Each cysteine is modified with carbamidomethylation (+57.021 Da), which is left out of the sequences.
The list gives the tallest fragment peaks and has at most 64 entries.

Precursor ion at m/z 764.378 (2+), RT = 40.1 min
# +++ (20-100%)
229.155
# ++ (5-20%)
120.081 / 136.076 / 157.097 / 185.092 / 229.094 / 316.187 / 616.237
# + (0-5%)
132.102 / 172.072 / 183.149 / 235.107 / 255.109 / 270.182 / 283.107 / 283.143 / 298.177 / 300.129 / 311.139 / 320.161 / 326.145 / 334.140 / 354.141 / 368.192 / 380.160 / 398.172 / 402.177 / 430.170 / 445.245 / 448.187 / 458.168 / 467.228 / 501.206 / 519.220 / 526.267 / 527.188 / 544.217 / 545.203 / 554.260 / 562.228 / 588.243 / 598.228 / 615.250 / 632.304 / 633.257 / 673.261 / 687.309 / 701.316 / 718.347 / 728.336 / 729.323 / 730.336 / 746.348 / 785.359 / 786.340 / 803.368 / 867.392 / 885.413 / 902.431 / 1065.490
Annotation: 120.08 [imm. F]; 132.10 [y1+]; 136.08 [imm. Y]; 157.10 [internal-GV]; 172.07 [b2+]; 185.09 [internal-SP]; 229.09 [b3+]; 229.16 [y2+]; 235.11 [internal-FS]; 270.18 [internal-IGV]; 283.11 [b4-NH3+]; 283.14 [internal-YF-CO]; 298.18 [y3-H2O+]; 300.13 [b4+]; 311.14 [internal-YF]; 316.19 [y3+]; 320.16 [internal-GVY]; 334.14 [internal-AFD]; 380.16 [internal-YFS-H2O]; 398.17 [internal-YFS]; 430.17 [b5-NH3+]; 445.25 [y4-H2O+]; 467.23 [internal-GVYF]; 544.22 [b6-H2O+]; 545.20 [b6-NH3+]; 562.23 [b6+]; 615.25 [b7-H2O+]; 616.24 [b7-NH3+]; 633.26 [b7+]; 718.35 [a8+]; 728.34 [b8-H2O+]; 729.32 [b8-NH3+]; 746.35 [b8+]; 785.36 [b9-H2O+]; 786.34 [b9-NH3+]; 803.37 [b9+]; 885.41 [b10-NH3+]; 902.43 [b10+]; 1065.49 [b11+]
Sequence: NGGAFDAIGVYFSPI
Assignment confidence: confident, 99%
Bonds covered: 12 of 14; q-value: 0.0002; Neutral mass: 1526.741 Da; Order not shown by the fragments: N1-G2, F5-D6

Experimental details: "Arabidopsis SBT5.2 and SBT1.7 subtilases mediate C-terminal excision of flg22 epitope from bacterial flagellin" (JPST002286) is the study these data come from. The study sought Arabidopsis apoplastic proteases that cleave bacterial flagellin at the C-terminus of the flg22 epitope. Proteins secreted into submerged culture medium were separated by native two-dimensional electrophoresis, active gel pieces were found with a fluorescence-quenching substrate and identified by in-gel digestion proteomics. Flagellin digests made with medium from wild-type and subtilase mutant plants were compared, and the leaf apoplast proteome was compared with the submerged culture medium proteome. Sample details: organism: Arabidopsis thaliana; strain: Columbia; material: native 2D gel piece of submerged culture medium; genotype: wild type; medium: B5 liquid medium with 1% sucrose; extract: in-gel Lys-C/trypsin digest. Protease: trypsin. Precursors were fragmented using HCD; instrument: Q Exactive.